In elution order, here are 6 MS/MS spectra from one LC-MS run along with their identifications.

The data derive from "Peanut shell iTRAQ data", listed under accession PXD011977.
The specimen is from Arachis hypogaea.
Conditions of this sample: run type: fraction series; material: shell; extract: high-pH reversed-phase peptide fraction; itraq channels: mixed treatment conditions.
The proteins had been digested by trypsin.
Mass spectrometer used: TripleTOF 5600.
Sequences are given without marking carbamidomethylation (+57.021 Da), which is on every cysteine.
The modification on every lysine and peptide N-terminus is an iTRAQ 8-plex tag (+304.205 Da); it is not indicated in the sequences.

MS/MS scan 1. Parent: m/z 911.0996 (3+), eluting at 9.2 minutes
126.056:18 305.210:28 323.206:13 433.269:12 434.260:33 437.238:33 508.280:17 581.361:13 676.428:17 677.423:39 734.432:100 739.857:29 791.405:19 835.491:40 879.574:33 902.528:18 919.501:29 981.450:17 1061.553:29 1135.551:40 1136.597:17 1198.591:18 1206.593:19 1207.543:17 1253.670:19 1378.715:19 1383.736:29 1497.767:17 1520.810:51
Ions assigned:
mz,ion
434.260,b1
677.423,y3
734.432,y4
791.405,b4
835.491,y5
919.501,y6-NH3
1135.551,b7
1206.593,b8
1253.670,y9
Putative peptide: ELEDQTDAGNTTSETTGPEK
Confidence in the match: probable, 90%
Not ruled out: n/a
Observed mass: 2730.277 Da

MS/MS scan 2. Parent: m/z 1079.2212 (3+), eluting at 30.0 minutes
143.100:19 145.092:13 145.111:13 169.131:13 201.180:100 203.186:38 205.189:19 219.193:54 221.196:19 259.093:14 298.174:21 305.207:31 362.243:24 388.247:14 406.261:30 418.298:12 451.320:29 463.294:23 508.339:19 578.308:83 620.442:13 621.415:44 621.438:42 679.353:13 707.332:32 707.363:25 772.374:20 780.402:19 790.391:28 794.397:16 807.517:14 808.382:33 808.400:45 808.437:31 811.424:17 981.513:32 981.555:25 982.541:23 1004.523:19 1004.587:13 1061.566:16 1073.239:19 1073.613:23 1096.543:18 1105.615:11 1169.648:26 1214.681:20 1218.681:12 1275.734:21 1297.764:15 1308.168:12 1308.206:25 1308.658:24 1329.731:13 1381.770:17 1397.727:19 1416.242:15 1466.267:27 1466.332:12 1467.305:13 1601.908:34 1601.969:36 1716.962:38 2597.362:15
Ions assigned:
mz,ion
406.261,b1
451.320,y1
508.339,y2
578.308,b3
621.415,y3
707.363,b4
780.402,a5
790.391,b5-H2O
808.400,b5
1004.523,b7
1073.239,prec-H2O³⁺
1214.681,y21²⁺
1275.734,y10
1308.168,b23²⁺
1329.731,y23²⁺
1601.908,y13
1716.962,y14
Putative peptide: TGDETPVTISVDDGIRPNASVADLGK
Confidence in the match: probable, 90%
Not ruled out: n/a
Observed mass: 3234.642 Da

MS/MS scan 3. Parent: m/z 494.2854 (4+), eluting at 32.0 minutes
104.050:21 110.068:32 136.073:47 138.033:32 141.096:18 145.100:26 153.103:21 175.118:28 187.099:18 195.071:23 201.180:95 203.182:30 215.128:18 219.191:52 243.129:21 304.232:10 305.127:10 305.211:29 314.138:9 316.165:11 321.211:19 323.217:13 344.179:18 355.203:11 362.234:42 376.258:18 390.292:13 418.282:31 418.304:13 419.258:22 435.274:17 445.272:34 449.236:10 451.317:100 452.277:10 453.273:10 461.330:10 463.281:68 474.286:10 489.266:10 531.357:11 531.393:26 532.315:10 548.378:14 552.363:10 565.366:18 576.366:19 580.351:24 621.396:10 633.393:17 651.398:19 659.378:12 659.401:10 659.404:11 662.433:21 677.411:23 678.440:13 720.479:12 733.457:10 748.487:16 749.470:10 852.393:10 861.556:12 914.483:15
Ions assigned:
mz,ion
305.211,cleaved tag
344.179,LET internal
362.234,b1
445.272,b2-H2O
451.317,y1
463.281,b2
576.366,b3
633.393,y3-H2O
651.398,y3
659.404,b4-H2O
677.411,b4
Putative peptide: GTITALETTMAEK
Confidence in the match: secure, 99%
Not ruled out: n/a
Observed mass: 1973.112 Da

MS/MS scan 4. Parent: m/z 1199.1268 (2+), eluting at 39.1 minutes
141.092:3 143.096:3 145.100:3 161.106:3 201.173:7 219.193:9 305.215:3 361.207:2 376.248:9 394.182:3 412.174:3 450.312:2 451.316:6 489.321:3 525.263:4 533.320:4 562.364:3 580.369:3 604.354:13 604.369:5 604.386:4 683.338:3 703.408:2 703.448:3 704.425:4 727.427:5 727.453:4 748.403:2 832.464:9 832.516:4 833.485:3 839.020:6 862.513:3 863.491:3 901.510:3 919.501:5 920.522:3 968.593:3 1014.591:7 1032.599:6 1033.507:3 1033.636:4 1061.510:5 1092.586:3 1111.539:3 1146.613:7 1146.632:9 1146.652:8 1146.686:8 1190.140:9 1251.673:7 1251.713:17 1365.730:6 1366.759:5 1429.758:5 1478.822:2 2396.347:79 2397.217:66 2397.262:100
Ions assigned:
mz,ion
376.248,b1
451.316,y1
580.369,y2
604.354,b3
727.427,y3
832.464,b5
901.510,b6-H2O
919.501,b6
1014.591,b7-H2O
1032.599,b7
1146.632,b8
1190.140,prec-H2O²⁺
1251.673,y8
1365.730,y9
1429.758,b11
1478.822,y10
Putative peptide: ALDVESLNPGEQIFEK
Confidence in the match: secure, 99%
Not ruled out: n/a
Observed mass: 2396.239 Da

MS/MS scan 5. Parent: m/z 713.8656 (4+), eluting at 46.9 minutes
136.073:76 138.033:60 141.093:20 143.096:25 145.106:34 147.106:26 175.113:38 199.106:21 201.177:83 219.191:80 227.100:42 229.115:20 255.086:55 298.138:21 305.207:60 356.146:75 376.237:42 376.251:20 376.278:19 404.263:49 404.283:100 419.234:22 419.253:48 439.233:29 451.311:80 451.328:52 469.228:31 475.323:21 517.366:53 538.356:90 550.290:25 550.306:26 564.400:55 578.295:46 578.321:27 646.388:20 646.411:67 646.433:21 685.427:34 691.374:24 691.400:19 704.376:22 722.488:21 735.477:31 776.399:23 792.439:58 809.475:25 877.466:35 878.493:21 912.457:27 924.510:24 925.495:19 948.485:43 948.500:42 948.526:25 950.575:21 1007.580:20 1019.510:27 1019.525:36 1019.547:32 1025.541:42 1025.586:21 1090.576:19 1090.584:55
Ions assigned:
mz,ion
356.146,PEE internal
404.283,b1
451.311,y1
469.228,PEEL internal
517.366,b2
538.356,y2
646.411,b3
685.427,y3
809.475,b4
924.510,b5
1025.541,b6
Putative peptide: VLEYDTPEELLSNEGSSFSK
Confidence in the match: probable, 90%
Not ruled out: n/a
Observed mass: 2851.433 Da
Probably co-isolated: ASDIEGAAAVLDSAIK (3+), giving b4 691.400, b6 877.466, b7 948.500, b9 1090.576

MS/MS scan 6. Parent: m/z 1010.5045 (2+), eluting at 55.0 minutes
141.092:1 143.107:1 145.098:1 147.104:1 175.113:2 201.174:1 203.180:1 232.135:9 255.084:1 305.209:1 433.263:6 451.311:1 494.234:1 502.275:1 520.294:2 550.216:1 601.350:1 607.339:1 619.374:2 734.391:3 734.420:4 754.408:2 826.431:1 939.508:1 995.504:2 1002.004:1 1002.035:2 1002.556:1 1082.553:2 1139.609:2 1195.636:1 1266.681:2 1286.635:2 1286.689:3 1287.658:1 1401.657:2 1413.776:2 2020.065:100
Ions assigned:
mz,ion
232.135,y2
305.209,cleaved tag
433.263,b1
494.234,y4
520.294,b2
601.350,b3-H2O
619.374,b3
734.391,b4
995.504,b6
1002.004,prec-NH3²⁺
1082.553,b7
1195.636,b8
1266.681,b9
1286.635,y11
1401.657,y12
Putative peptide: QSVDFNSIAFLFDGR
Confidence in the match: secure, 99%
Not ruled out: n/a
Observed mass: 2018.994 Da